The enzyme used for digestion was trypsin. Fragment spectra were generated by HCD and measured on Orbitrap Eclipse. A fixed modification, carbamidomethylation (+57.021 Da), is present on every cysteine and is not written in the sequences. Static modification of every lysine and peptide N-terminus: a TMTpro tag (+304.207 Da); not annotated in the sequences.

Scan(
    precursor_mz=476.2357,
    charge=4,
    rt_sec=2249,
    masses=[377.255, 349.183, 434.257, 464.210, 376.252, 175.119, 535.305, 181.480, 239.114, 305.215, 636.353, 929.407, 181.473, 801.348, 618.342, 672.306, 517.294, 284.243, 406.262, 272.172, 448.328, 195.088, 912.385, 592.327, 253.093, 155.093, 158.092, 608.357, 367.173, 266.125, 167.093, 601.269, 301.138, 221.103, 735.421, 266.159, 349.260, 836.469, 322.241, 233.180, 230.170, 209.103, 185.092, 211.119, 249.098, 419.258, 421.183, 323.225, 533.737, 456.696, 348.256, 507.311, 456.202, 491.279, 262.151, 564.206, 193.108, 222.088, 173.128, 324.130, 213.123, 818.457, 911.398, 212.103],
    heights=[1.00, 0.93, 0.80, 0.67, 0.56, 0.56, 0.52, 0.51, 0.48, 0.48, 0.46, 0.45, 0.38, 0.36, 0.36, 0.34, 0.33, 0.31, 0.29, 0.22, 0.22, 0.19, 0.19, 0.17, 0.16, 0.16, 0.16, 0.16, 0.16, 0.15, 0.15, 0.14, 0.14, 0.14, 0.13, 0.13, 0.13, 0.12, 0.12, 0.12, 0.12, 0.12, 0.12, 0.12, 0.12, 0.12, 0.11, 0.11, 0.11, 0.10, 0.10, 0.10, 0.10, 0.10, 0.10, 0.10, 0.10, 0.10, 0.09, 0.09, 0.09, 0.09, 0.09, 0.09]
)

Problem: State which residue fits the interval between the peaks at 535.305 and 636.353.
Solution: The residue matching the gap of 101.048 is threonine (T), residue mass 101.048.

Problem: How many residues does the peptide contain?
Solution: Length: 14 residues.

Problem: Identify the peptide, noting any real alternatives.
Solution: ETTVTHQEAHDSSR (prob. 99%)

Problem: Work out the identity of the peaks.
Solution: y1 at 175.119, y2 at 262.151, y3 at 349.183, y4 at 464.210, y5 at 601.269, y5^2 at 301.138, y6 at 672.306, y7 at 801.348, y8 at 929.407, y9^2 at 533.737, b1 at 434.257, b2 at 535.305, b3 at 636.353, b4 at 735.421, b5 at 836.469, y1-NH3 at 158.092, y8-H2O at 911.398, y8-NH3 at 912.385, y8-H2O^2 at 456.202, y8-NH3^2 at 456.696, b2-H2O at 517.294, b3-H2O at 618.342, b5-H2O at 818.457, a1 at 406.262, a2 at 507.311, a3 at 608.357, AH internal at 209.103, TH-CO internal at 211.119, TH-H2O internal at 221.103, TH internal at 239.114, HD internal at 253.093, HQ internal at 266.125, AHD internal at 324.130, THQ internal at 367.173, tag ion at 305.215

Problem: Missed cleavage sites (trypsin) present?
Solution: No, none.

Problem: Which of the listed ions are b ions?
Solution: b1, b2, b3, b4 and b5.

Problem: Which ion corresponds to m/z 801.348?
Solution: That peak, m/z 801.348, is y7: the last 7 residues (EAHDSSR), charge 1+.

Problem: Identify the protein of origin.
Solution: HCLS1-associated protein X-1 (Hax1, O35387, Mus musculus), residues 238 to 251.